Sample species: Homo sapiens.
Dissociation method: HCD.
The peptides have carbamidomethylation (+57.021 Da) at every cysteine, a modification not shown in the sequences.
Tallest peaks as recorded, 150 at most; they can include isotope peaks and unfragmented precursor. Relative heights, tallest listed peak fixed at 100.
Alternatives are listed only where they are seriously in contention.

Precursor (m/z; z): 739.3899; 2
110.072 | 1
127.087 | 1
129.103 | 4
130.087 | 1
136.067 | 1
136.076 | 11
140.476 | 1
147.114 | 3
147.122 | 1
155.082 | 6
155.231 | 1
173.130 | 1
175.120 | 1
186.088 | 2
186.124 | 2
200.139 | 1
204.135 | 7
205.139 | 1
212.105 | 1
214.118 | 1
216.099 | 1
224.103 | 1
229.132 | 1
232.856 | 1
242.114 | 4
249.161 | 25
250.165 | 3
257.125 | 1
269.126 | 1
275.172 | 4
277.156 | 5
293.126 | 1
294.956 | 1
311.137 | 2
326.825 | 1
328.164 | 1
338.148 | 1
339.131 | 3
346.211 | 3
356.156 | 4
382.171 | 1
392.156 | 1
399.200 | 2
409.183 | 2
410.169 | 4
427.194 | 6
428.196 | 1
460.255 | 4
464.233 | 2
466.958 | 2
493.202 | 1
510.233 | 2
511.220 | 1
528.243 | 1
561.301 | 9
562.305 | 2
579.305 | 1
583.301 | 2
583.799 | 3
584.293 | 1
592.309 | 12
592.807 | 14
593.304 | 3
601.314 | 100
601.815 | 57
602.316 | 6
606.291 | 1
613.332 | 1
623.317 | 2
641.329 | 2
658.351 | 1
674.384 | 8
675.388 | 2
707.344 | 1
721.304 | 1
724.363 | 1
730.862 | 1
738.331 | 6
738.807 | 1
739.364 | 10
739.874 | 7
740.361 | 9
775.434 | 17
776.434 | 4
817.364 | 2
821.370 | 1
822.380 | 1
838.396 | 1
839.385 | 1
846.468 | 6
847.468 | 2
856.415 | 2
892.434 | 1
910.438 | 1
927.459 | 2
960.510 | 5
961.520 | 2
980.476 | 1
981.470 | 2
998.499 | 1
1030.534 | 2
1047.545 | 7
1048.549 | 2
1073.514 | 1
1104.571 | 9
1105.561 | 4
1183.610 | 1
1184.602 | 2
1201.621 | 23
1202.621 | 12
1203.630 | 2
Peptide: YIPGSNATLTNAAGK
Probability correct: 0.99
Could also be: none in contention
Calculated mass: 1476.7573 Da; Precursor mass error: +5.4 ppm; Share of listed intensity explained: 81%; Neutral mass: 1476.765 Da; Order not fixed by the main ion series: Y1-I2
Annotation: int PG-CO 127.087 | y1-H2O 129.103 | y1-NH3 130.087 | imm. Y 136.076 | y1 147.114 | int PG 155.082 | int NA 186.088 | y2-H2O 186.124 | y2 204.135 | y2+i 205.139 | int TN 216.099 | int PGS-H2O 224.103 | int PGS 242.114 | a2 249.161 | a2+i 250.165 | int NAA 257.125 | y3 275.172 | b2 277.156 | y4 346.211 | int PGSN 356.156 | int PGSNA 427.194 | int PGSNA+i 428.196 | y5 460.255 | int PGSNAT 528.243 | y6 561.301 | y6+i 562.305 | y13-H2O^2 592.309 | y13-NH3^2 592.807 | y13-NH3^2+i 593.304 | y13^2 601.314 | y13^2+i 601.815 | y13^2+2i 602.316 | y7 674.384 | y7+i 675.388 | y8 775.434 | y8+i 776.434 | y9 846.468 | y9+i 847.468 | y10 960.510 | y10+i 961.520 | y11 1047.545 | y11+i 1048.549 | y12 1104.571 | y13-H2O 1183.610 | y13-NH3 1184.602 | y13 1201.621 | y13+i 1202.621 | y13+2i 1203.630